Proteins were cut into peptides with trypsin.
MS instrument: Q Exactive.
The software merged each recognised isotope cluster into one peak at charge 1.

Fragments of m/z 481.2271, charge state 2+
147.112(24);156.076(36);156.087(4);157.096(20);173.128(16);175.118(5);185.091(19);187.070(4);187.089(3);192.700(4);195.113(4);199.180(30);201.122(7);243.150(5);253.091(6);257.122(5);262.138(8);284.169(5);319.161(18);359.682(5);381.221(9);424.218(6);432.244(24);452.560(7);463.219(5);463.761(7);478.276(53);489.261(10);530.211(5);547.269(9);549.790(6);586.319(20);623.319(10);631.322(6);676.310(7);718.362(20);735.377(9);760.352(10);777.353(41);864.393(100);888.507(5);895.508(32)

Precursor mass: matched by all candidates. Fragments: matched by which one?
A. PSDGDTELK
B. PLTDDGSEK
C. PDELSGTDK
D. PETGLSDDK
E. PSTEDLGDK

Selected: E, PSTEDLGDK. How many b and y ions match? 4 for A, 2 for B, 3 for C, 3 for D and 10 for E.

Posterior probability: 99%
What each peak is: {"y1": 147.112, "y2": 262.138, "y3": 319.161, "y4": 432.244, "y5": 547.269, "y6": 676.310, "y7": 777.353, "y8": 864.393, "b2": 185.091, "b5": 530.211, "a2": 157.096}